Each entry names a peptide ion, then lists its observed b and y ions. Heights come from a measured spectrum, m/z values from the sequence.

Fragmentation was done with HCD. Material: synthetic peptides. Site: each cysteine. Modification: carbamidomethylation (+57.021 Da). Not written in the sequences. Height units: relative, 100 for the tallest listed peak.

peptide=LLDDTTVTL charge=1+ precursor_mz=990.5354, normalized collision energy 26
- 227.175 <11.1> "b(2)"
- 233.150 <16.7> "y(2)"
- 332.218 <5.6> "y(3)"
- 342.202 <14.8> "b(3)"
- 457.229 <46.3> "b(4)"
- 534.313 <9.3> "y(5)"
- 558.277 <62.9> "b(5)"
- 659.325 <81.5> "b(6)"
- 758.393 <100.0> "b(7)"
- 859.441 <51.9> "b(8)"

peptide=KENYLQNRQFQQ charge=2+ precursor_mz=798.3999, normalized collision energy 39
- 147.076 <65.7> "y(1)"
- 258.145 <31.4> "b(2)"
- 275.135 <14.3> "y(2)"
- 372.188 <28.6> "b(3)"
- 523.773 <14.3> "b(8)++"
- 535.251 <17.1> "b(4)"
- 648.335 <14.3> "b(5)"
- 661.336 <11.4> "b(10)++"
- 706.363 <25.7> "y(5)"
- 725.365 <11.4> "b(11)++"
- 820.406 <82.8> "y(6)"
- 948.465 <85.7> "y(7)"
- 1046.538 <17.1> "b(8)"
- 1061.549 <100.0> "y(8)"
- 1224.612 <40.0> "y(9)"
- 1338.655 <60.0> "y(10)"
- 1467.698 <28.6> "y(11)"

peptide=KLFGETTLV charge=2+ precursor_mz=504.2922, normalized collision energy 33
- 118.086 <92.0> "y(1)"
- 231.170 <42.0> "y(2)"
- 242.186 <7.0> "b(2)"
- 389.255 <11.0> "b(3)"
- 446.276 <6.0> "b(4)"
- 575.319 <28.0> "b(5)"
- 676.366 <21.0> "b(6)"
- 777.414 <100.0> "b(7)"
- 890.498 <37.0> "b(8)"

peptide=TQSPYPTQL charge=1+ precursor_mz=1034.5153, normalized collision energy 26
- 230.114 <4.0> "b(2)"
- 260.160 <7.0> "y(2)"
- 317.146 <7.0> "b(3)"
- 361.208 <3.0> "y(3)"
- 414.198 <2.0> "b(4)"
- 458.261 <100.0> "y(4)"
- 577.262 <15.0> "b(5)"
- 621.324 <6.0> "y(5)"
- 674.314 <6.0> "b(6)"
- 718.377 <72.0> "y(6)"
- 775.362 <6.0> "b(7)"
- 805.409 <40.0> "y(7)"
- 903.421 <10.0> "b(8)"

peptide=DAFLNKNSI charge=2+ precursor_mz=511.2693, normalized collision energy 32
- 132.102 <32.5> "y(1)"
- 187.071 <77.9> "b(2)"
- 219.134 <26.0> "y(2)"
- 333.177 <5.2> "y(3)"
- 334.140 <64.9> "b(3)"
- 344.703 <2.6> "y(6)++"
- 418.237 <5.2> "y(7)++"
- 445.722 <2.6> "b(8)++"
- 447.224 <6.5> "b(4)"
- 461.272 <40.3> "y(4)"
- 561.267 <3.9> "b(5)"
- 575.315 <100.0> "y(5)"
- 688.399 <71.4> "y(6)"
- 803.405 <16.9> "b(7)"
- 835.467 <23.4> "y(7)"
- 890.437 <11.7> "b(8)"

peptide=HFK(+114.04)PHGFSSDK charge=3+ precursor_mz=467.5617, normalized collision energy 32
- 147.113 <66.0> "y(1)"
- 262.140 <14.0> "y(2)"
- 285.135 <60.0> "b(2)"
- 349.172 <20.0> "y(3)"
- 381.196 <42.0> "b(5)++"
- 409.706 <48.0> "b(6)++"
- 436.204 <24.0> "y(4)"
- 437.706 <16.0> "y(8)++"
- 483.241 <37.0> "b(7)++"
- 526.757 <23.0> "b(8)++"
- 527.273 <33.0> "b(3)"
- 558.775 <16.0> "y(9)++"
- 570.273 <19.0> "b(9)++"
- 583.272 <22.0> "y(5)"
- 624.325 <14.0> "b(4)"
- 627.786 <61.0> "b(10)++"
- 632.309 <31.0> "y(10)++"
- 640.294 <100.0> "y(6)"
- 761.384 <10.0> "b(5)"
- 777.353 <23.0> "y(7)"
- 874.405 <70.0> "y(8)"

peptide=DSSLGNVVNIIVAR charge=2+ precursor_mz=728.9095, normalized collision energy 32
- 175.119 <9.0> "y(1)"
- 203.066 <4.0> "b(2)"
- 246.156 <12.0> "y(2)"
- 290.098 <13.0> "b(3)"
- 345.224 <16.0> "y(3)"
- 403.182 <2.0> "b(4)"
- 458.309 <21.0> "y(4)"
- 460.204 <4.0> "b(5)"
- 571.393 <9.0> "y(5)"
- 574.247 <3.0> "b(6)"
- 673.315 <9.0> "b(7)"
- 685.436 <44.0> "y(6)"
- 784.504 <100.0> "y(7)"
- 883.572 <33.0> "y(8)"
- 997.615 <33.0> "y(9)"
- 999.511 <2.0> "b(10)"
- 1054.637 <97.0> "y(10)"
- 1167.721 <9.0> "y(11)"
- 1254.753 <3.0> "y(12)"

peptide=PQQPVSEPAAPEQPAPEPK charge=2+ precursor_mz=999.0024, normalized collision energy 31
- 147.113 <2.0> "y(1)"
- 226.119 <83.0> "b(2)"
- 244.166 <30.0> "y(2)"
- 354.177 <100.0> "b(3)"
- 373.208 <1.0> "y(3)"
- 451.230 <6.0> "b(4)"
- 470.261 <27.0> "y(4)"
- 550.298 <12.0> "b(5)"
- 616.320 <5.0> "y(12)++"
- 637.330 <5.0> "b(6)"
- 638.351 <40.0> "y(6)"
- 766.373 <15.0> "b(7)"
- 822.417 <3.0> "y(16)++"
- 863.426 <2.0> "b(8)"
- 886.447 <2.0> "y(17)++"
- 895.452 <3.0> "y(8)"
- 934.463 <2.0> "b(9)"
- 992.505 <53.0> "y(9)"
- 1005.500 <7.0> "b(10)"
- 1063.542 <11.0> "y(10)"
- 1134.579 <5.0> "y(11)"
- 1231.632 <71.0> "y(12)"
- 1359.654 <1.0> "b(13)"
- 1360.674 <10.0> "y(13)"
- 1447.706 <19.0> "y(14)"
- 1546.775 <3.0> "y(15)"
- 1643.828 <37.0> "y(16)"